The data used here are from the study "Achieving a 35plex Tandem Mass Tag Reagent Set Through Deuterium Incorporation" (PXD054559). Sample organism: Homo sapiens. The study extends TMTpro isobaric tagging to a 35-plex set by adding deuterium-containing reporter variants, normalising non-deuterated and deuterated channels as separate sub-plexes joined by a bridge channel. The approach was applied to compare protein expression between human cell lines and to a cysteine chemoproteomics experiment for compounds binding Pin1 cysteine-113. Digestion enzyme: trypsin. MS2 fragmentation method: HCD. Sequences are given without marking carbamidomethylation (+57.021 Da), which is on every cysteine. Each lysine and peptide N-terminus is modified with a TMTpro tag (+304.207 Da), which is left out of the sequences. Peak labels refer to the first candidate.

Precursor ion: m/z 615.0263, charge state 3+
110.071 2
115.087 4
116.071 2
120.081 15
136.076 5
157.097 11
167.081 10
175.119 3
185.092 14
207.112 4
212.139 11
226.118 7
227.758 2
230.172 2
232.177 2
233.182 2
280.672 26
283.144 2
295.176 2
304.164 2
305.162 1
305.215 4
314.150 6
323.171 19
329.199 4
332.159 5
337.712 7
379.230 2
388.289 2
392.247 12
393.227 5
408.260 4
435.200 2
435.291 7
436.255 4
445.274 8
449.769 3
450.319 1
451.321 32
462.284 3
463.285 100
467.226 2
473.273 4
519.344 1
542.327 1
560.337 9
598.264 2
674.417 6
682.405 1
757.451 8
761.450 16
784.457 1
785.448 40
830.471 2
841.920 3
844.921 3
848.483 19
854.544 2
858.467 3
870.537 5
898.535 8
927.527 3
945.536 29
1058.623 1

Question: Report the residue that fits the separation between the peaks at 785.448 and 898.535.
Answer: gap=113.087; residue=leucine or isoleucine (L/I); residue mass=113.084

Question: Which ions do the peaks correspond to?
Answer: [(451.321, "y1+ +K"), (761.450, "y3+ +FY"), (848.483, "y4+ +S"), (945.536, "y5+ +P"), (473.273, "y5++"), (1058.623, "y6+ +L"), (392.247, "b1+ +S"), (463.285, "b2+ +A"), (560.337, "b3+ +P"), (785.448, "b5+ +PQ"), (898.535, "b6+ +L"), (830.471, "y4-H2O+"), (927.527, "y5-H2O+"), (445.274, "b2-H2O+"), (542.327, "b3-H2O+"), (435.291, "a2+"), (757.451, "a5+"), (870.537, "a6+"), (157.097, "int PS-CO"), (167.081, "int PS-H2O"), (185.092, "int PS"), (226.118, "int PQ"), (314.150, "int PSF-H2O"), (323.171, "int PPQ"), (332.159, "int PSF"), (436.255, "int PPQL"), (120.081, "imm F"), (136.076, "imm Y"), (305.215, "cleaved tag")]

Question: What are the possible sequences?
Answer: SAPPQLPSFYK
Assignment confidence: 0.99

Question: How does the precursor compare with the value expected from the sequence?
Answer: Using the theoretical m/z of 615.0252, one obtains an error of +1.8 ppm.